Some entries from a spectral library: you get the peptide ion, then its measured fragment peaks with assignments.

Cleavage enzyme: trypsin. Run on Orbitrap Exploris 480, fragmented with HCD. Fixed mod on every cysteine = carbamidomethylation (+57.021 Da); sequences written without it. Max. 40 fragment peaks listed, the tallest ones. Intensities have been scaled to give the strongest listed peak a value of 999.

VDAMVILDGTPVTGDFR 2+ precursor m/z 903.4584
	110.071 [141]
	120.081 [888] imm. F
	126.055 [306]
	129.102 [161]
	136.075 [266]
	138.055 [232]
	147.112 [128]
	175.119 [121] y1
	204.087 [248]
	212.102 [156]
	213.160 [112] internal VI
	226.119 [102]
	228.134 [106]
	240.098 [256]
	286.139 [519] b3
	302.153 [105] internal AMV
	318.111 [210] internal DAM
	322.187 [423] y2
	341.144 [164]
	341.182 [107]
	385.208 [102]
	389.186 [170] a4
	417.179 [634] b4
	488.253 [114] a5
	516.247 [352] b5
	530.261 [199]
	629.332 [157] b6
	680.406 [443]
	688.388 [204]
	791.399 [245] y7
	809.454 [174]
	922.536 [196]
	949.472 [520] y9
	993.568 [119]
	1064.498 [999] y10
	1107.611 [239]
	1163.063 [111]
	1177.582 [880] y11
	1290.667 [613] y12
	1389.740 [169] y13
P(correct): 0.99

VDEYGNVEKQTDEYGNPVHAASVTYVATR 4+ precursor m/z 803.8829
	110.071 [376] imm. H
	120.081 [249]
	129.102 [391]
	136.075 [563] imm. Y
	169.097 [285]
	175.119 [251] y1
	185.164 [364]
	187.107 [424] a2
	215.102 [999] b2
	245.077 [308] internal DE
	344.145 [545] b3
	347.203 [241] y3
	428.704 [187]
	588.311 [709] y11(2+)
	609.334 [339] y5
	686.374 [487] y13(2+)
	710.383 [274] y6
	771.904 [303] y15(2+)
	789.390 [333]
	795.390 [227]
	853.436 [485] y16(2+)
	896.480 [327] y8
	900.074 [876]
	902.774 [493] y25(3+)
	918.458 [286]
	953.418 [241]
	957.127 [321] y26(3+)
	958.119 [304]
	967.520 [507] y9
	975.973 [243]
	994.470 [222]
	1000.143 [283] y27(3+)
	1025.993 [212] y19(2+)
	1026.496 [365] y19(2+) M+1
	1038.554 [659] y10
	1038.817 [642]
	1090.026 [314] y20(2+)
	1154.572 [227]
	1175.615 [793] y11
	1218.593 [250] y22(2+)
P(correct): 0.99

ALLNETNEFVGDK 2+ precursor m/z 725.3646
	110.071 [171]
	120.081 [155] imm. F
	129.102 [212] y1-H2O
	130.086 [83] y1-NH3
	136.076 [77]
	147.113 [239] y1
	157.134 [999] a2
	183.113 [92]
	183.149 [267]
	185.129 [970] b2
	199.181 [79]
	203.102 [107]
	211.144 [125]
	226.119 [113]
	226.155 [80]
	228.135 [228] internal LN
	244.093 [126] internal NE
	244.166 [691]
	277.086 [98]
	288.102 [82]
	298.213 [120] b3
	319.161 [521] y3
	345.141 [84] internal NET
	418.229 [269] y4
	565.299 [272] y5
	630.383 [145]
	694.339 [138] y6
	708.344 [106]
	743.468 [147]
	808.384 [353] y7
	909.432 [662] y8
	1014.585 [268]
	1020.464 [136] y9-H2O
	1038.474 [517] y9
	1135.490 [151] y10-NH3
	1143.625 [174]
	1152.518 [962] y10
	1163.487 [100]
	1248.581 [105] y11-NH3
	1265.603 [413] y11
P(correct): 0.99

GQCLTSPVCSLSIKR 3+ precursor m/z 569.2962
	120.080 [67]
	129.066 [316]
	133.043 [568] imm. C(cam)
	141.065 [147]
	152.034 [165]
	161.092 [89]
	169.060 [520] b2-NH3
	169.133 [244] internal PV-CO
	175.118 [251] y1
	185.092 [65] internal SP
	186.087 [666] b2
	197.128 [200] internal PV
	203.102 [76]
	203.114 [85]
	246.127 [638] internal CL-CO
	255.108 [151]
	274.121 [263] internal CL
	284.160 [108] internal SPV
	303.213 [62] y2
	329.091 [134] b3-NH3
	346.117 [284] b3
	357.158 [159] internal PVC
	375.169 [182] internal CLT
	432.241 [138] y7(2+)
	444.190 [130] internal SPVC
	481.775 [75] y8(2+)
	503.329 [250] y4
	519.291 [68]
	530.301 [999] y9(2+)
	573.817 [362] y10(2+)
	616.413 [150] y5
	624.341 [247] y11(2+)
	680.883 [122] y12(2+)
	703.445 [346] y6
	760.898 [129] y13(2+)
	863.474 [829] y7
	962.543 [201] y8
	1059.595 [717] y9
	1146.627 [282] y10
	1247.675 [254] y11
P(correct): 0.99

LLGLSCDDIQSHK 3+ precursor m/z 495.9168
	110.071 [104] imm. H
	120.081 [53]
	129.102 [72] y1-H2O
	130.086 [58] y1-NH3
	133.043 [97] imm. C(cam)
	143.118 [741] internal LG-CO
	147.113 [118] y1
	171.113 [315] internal LG
	199.180 [999] a2
	201.123 [47] internal LS
	220.075 [60] internal SC-CO
	225.098 [79] internal SH
	227.175 [187] b2
	248.070 [130] internal SC
	258.145 [92] internal GLS
	266.161 [57] y2-H2O
	284.172 [144] y2
	284.196 [100] b3
	363.096 [65] internal SCD
	371.203 [215] y3
	391.092 [55] internal CDD
	478.123 [80] internal SCDD
	481.252 [62] y4-H2O
	482.234 [58] y4-NH3
	493.208 [48] y8-NH3(2+)
	499.261 [184] y4
	501.719 [152] y8(2+)
	536.229 [53] y9-H2O(2+)
	545.235 [445] y9(2+)
	601.777 [59] y10(2+)
	612.345 [166] y5
	621.284 [44] y11-H2O(2+)
	621.782 [48] y11-H2O(2+) M+1
	630.286 [163] y11(2+)
	727.373 [203] y6
	824.386 [50] y7-H2O
	842.399 [422] y7
	1002.429 [247] y8
	1071.451 [53] y9-H2O
	1089.461 [509] y9
P(correct): 0.99